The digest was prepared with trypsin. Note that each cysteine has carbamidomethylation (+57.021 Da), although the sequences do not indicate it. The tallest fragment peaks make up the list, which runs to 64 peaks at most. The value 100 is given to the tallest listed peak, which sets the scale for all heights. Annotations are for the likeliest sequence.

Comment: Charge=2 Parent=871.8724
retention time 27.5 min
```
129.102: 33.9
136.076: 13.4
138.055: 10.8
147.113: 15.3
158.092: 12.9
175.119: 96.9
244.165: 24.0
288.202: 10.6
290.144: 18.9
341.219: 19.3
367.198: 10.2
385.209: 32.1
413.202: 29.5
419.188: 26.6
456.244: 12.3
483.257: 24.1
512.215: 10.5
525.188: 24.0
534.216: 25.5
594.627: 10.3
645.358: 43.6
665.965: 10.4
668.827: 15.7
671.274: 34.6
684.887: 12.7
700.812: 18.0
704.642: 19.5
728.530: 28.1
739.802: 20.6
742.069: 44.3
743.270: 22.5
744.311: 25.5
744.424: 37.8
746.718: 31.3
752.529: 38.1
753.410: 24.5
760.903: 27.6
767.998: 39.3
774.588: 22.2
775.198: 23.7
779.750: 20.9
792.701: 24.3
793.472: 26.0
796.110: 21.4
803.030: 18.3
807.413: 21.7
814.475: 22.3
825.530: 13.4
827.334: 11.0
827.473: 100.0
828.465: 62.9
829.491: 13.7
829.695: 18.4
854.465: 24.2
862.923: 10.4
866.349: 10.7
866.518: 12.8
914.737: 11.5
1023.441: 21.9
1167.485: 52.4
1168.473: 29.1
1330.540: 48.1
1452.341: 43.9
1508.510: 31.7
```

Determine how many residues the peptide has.
It has 16 residues.

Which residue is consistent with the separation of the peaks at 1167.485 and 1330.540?
Taking the difference yields 163.055, in agreement with tyrosine (Y), residue mass 163.063.

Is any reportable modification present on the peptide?
Yes, this peptide carries cyclisation to pyroglutamate on the N-terminus.

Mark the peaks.
175.119 = y1 +R, 290.144 = y2 +D, 419.188 = y3 +E, 534.216 = y4 +D, 671.274 = y5 +H, 512.215 = y9(2+), 1167.485 = y11 +GS, 1330.540 = y12 +Y, 413.202 = b4, 158.092 = y1-NH3, 385.209 = a4, 136.076 = immonium Y

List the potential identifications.
[Gln->pyro-Glu]-QSTIYGSGTGHHDEDR
Estimated confidence: 99%